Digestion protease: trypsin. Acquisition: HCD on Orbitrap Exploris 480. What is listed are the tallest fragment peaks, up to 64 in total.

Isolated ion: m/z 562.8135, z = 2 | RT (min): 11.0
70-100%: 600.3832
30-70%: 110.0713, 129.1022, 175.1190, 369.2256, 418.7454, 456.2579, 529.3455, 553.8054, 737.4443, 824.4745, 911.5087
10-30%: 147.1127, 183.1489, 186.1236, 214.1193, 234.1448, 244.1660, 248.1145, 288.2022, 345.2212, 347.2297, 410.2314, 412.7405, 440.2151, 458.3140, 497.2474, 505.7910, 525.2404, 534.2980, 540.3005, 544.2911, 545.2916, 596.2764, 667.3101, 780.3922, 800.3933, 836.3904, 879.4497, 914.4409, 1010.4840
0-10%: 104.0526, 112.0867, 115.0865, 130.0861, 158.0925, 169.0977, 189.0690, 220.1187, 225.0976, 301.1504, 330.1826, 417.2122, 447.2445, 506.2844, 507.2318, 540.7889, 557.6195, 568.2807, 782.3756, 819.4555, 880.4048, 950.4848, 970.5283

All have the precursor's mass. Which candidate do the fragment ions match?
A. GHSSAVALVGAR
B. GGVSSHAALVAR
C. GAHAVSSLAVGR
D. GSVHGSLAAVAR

GGVSSHAALVAR, option B.

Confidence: 0.99
Assignments: 110.07: Imm-H, 112.09: Imm-R-NH3, 158.09: y1-NH3, 175.12: y1, 186.12: a3, 214.12: b3, 225.10: internal-SH, 301.15: b4, 345.22: y3, 369.23: y7 2+, 412.74: y8 2+, 447.24: y9-H2O 2+, 456.26: y9 2+, 458.31: y4, 497.25: a6, 505.79: y10 2+, 507.23: b6-H2O, 525.24: b6, 529.35: y5, 534.30: y11 2+, 553.81: parent-H2O 2+, 568.28: a7, 596.28: b7, 600.38: y6, 667.31: b8, 737.44: y7, 780.39: b9, 824.47: y8, 911.51: y9